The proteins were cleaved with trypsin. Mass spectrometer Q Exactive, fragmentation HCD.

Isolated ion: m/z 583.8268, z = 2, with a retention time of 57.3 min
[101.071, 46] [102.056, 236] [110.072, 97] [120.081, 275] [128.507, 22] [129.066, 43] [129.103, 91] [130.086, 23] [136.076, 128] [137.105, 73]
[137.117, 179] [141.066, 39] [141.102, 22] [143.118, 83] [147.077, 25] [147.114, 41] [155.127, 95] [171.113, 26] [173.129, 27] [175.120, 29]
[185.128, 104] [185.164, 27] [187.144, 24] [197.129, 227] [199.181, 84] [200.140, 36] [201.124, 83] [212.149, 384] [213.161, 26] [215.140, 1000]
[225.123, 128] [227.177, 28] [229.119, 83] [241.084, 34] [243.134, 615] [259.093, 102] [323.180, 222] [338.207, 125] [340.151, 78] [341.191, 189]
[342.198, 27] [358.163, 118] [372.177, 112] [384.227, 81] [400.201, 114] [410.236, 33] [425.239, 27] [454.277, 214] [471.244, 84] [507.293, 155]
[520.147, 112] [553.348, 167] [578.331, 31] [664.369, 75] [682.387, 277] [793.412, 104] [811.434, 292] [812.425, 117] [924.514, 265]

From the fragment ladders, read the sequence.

At charge 2+, a precursor m/z of 583.8268 gives a neutral mass of 1165.639 Da.

Here is the y series, read from the C-terminus and starting from water plus a proton (19.018):
y1 155.127: +136.109 = K(+8.01)
y2 212.149: +57.022 = G
y3 341.191: +129.042 = E
y4 454.277: +113.086 = L/I
y5 553.348: +99.071 = V
y6 682.387: +129.039 = E
y7 811.434: +129.047 = E
y8 924.514: +113.080 = L/I
Beyond the last y ion, up to the whole peptide (MH+): 242.13 = a gap that may be E + L/I, or K + N (this step gives no order)

Putting the steps together: [242.13]LEEVLEGK(+8). This is not a full sequence. I and L are not distinguished.

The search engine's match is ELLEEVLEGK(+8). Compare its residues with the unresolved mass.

- EL: calculated 242.127, observed 242.13
The whole peptide comes to 1165.632 Da, against 1165.639 measured.

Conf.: confident
Peak labels: 102.056 -> a1 | 137.117 -> y1-H2O | 155.127 -> y1 | 185.164 -> int VL-CO | 199.181 -> int LL-CO | 201.124 -> int EV-CO | 212.149 -> y2 | 213.161 -> int VL | 215.140 -> a2 | 225.123 -> b2-H2O | 227.177 -> int LL | 229.119 -> int EV | 241.084 -> int EE-H2O | 243.134 -> b2 | 259.093 -> int EE | 323.180 -> y3-H2O | 338.207 -> b3-H2O | 340.151 -> int EEV-H2O | 341.191 -> y3 | 358.163 -> int EEV | 372.177 -> int LEE | 454.277 -> y4 | 471.244 -> int LEEV | 553.348 -> y5 | 664.369 -> y6-H2O | 682.387 -> y6 | 793.412 -> y7-H2O | 811.434 -> y7 | 924.514 -> y8